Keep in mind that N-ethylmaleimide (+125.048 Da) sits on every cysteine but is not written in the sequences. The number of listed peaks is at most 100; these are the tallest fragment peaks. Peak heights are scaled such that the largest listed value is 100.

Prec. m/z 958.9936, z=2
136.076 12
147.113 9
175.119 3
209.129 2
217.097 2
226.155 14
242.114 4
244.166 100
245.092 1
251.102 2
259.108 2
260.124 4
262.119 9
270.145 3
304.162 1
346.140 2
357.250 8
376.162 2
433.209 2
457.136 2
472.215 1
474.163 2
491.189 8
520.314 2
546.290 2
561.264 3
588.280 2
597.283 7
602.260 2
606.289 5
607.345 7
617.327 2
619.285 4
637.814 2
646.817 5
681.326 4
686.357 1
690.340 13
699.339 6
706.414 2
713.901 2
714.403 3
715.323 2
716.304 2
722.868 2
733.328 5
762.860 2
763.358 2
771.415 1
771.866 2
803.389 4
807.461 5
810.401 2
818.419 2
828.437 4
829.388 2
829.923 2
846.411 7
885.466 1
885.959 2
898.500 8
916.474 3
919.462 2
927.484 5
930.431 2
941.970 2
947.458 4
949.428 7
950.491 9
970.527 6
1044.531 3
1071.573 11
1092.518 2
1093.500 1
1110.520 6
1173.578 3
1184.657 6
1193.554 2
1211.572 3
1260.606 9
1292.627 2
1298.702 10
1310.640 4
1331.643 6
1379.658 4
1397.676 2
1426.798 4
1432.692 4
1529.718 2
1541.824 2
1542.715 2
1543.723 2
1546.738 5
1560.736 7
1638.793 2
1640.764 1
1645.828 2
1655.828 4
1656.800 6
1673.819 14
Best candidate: FNNDKNLTYTVSYIPK
Confidence: near certain
Mass error: +2.4 ppm; Explained intensity: 73%; Backbone bonds with an ion: 15 of 15; From protein: Filamin-A (cher, Q9VEN1); Observed mass: 1915.973 Da; Order taken from the database: none
Peaks accounted for: imm. Y (136.076), y1 (147.113), y2-18 (226.155), y2 (244.166), b2-17 (245.092), int. SY (251.102), b2 (262.119), y3 (357.250), b3 (376.162), int. NNDK (472.215), b4-17 (474.163), b4 (491.189), y4 (520.314), b10-18^2+ (597.283), b5-17 (602.260), b10^2+ (606.289), y5 (607.345), b5 (619.285), b11-18^2+ (646.817), b12-18^2+ (690.340), b12^2+ (699.339), y6 (706.414), y12^2+ (713.901), y12^2+ isotope (714.403), b6-18 (715.323), b6-17 (716.304), b6 (733.328), y13^2+ (771.415), b13-18^2+ (771.866), y7 (807.461), a7 (818.419), y14^2+ (828.437), b7-17 (829.388), b7 (846.411), y15^2+ (885.466), a8 (919.462), b8-17 (930.431), b8 (947.458), y8 (970.527), y9 (1071.573), b9-18 (1092.518), b9-17 (1093.500), b9 (1110.520), y10 (1184.657), b10-18 (1193.554), b10 (1211.572), b11-18 (1292.627), y11 (1298.702), b11 (1310.640), b12-18 (1379.658), b12 (1397.676), y12 (1426.798), y13 (1541.824), b13-18 (1542.715), b13-18 isotope (1543.723), b13 (1560.736), a14 (1645.828), b14-17 (1656.800), b14 (1673.819)

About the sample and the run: Sample from Drosophila melanogaster. Proteolysis was carried out with trypsin. Acquisition: HCD on Q Exactive Plus.